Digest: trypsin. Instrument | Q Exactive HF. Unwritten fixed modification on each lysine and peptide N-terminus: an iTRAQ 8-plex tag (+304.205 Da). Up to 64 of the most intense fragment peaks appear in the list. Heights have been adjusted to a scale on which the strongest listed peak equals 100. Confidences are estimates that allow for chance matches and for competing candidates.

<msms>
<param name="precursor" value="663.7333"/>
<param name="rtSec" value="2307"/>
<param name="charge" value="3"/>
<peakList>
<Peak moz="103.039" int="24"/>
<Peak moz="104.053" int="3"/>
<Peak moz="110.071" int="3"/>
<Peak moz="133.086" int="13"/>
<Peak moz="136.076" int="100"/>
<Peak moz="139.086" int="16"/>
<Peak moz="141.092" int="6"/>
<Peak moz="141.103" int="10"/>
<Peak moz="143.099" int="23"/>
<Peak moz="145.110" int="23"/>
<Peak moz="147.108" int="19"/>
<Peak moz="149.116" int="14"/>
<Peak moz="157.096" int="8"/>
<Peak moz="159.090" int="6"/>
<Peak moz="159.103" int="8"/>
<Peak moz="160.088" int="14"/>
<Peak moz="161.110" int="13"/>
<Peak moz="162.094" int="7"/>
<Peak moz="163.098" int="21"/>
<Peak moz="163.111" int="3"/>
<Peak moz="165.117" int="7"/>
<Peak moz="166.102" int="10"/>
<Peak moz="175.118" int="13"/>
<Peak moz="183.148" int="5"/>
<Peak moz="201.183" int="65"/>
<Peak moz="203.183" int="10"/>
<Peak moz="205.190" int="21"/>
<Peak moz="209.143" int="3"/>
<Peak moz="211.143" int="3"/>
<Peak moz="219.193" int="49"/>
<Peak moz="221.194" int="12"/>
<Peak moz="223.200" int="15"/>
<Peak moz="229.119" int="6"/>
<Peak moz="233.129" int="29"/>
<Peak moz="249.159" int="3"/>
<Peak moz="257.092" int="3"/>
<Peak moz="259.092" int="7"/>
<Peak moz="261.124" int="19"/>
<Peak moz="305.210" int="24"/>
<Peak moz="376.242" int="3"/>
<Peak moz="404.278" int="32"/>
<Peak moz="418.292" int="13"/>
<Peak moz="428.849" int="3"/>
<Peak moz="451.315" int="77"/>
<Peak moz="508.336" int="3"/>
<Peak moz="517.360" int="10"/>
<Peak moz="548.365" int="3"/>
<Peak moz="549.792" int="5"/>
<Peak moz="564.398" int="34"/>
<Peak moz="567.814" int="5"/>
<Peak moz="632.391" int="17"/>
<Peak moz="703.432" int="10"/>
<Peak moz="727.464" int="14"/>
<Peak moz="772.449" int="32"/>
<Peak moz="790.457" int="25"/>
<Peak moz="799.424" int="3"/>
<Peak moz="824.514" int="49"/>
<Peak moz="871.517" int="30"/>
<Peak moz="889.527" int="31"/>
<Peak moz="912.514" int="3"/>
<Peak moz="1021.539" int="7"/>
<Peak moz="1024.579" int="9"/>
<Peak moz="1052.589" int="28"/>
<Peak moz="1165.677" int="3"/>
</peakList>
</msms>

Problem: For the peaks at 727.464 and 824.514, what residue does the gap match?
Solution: That is a gap of 97.050, so it matches proline (P) (residue mass 97.053).

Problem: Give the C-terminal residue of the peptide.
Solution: K, lysine.

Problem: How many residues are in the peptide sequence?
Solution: A total of 12 residues.

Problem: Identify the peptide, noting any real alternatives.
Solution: {"VLDASVYLPYLK": "secure"}

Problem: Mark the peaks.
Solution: 451.315 -> y1, 564.398 -> y2, 727.464 -> y3, 824.514 -> y4, 404.278 -> b1, 517.360 -> b2, 632.391 -> b3, 703.432 -> b4, 790.457 -> b5, 889.527 -> b6, 1052.589 -> b7, 1165.677 -> b8, 772.449 -> b5-H2O, 871.517 -> b6-H2O, 183.148 -> int. LP-CO, 211.143 -> int. LP, 229.119 -> int. LD, 233.129 -> int. PY-CO, 261.124 -> int. PY, 136.076 -> imm Y, 305.210 -> cleaved tag

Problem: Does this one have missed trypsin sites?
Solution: Missed cleavages: none.

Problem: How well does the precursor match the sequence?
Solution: The mass error is -1.4 ppm, as the calculated m/z is 663.7342.